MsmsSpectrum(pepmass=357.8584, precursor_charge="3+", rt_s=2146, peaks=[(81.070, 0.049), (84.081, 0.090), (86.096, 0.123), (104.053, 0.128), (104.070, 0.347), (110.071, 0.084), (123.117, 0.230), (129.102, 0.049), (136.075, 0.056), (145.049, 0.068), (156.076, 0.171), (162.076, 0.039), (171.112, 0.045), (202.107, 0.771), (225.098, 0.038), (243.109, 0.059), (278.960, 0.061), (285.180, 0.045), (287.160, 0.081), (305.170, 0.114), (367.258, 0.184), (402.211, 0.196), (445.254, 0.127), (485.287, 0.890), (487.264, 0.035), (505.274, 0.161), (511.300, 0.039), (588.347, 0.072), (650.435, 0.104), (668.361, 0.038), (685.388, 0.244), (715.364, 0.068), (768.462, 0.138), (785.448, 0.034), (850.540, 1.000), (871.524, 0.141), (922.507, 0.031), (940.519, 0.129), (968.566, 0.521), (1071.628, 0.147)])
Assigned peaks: 156.08 [y1]; 243.11 [y2]; 940.52 [y8]; 225.10 [y2-H2O]; 922.51 [y8-H2O]; 86.10 [Imm-L/I]; 104.05 [Imm-M]; 110.07 [Imm-H]
Candidate: MTRVIEVSH
Match confidence: fairly confident
Formula: C45H78N14O14S
Calculated monoisotopic mass: 1070.5543 Da
Error: -0.8 ppm
Matched intensity: 11%
Bonds covered: 3 of 8
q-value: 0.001
Protein's organism: Homo sapiens
Measured neutral mass: 1070.553 Da

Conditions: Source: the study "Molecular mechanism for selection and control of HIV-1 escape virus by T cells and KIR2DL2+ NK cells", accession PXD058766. The study covers Homo sapiens and Human immunodeficiency virus 1. HLA class I-peptide complexes immunoprecipitated with W6/32 from infected cells, acid-eluted, RP-HPLC pre-fractionated into odd/even pools; nanoLC C18 60 min gradient, Q Exactive HF-X DDA, HCD. Sample conditions: strain: CD4.221-C*12:02; material: B lymphoblastoid cells; treatment: HIV-1 NL4-3 infection; genotype: virus wild type; time: 3 days post infection; extract: HLA class I peptides (W6/32 immunoprecipitation); fraction: odd fraction pool. Sample preparation did not include digestion with a protease.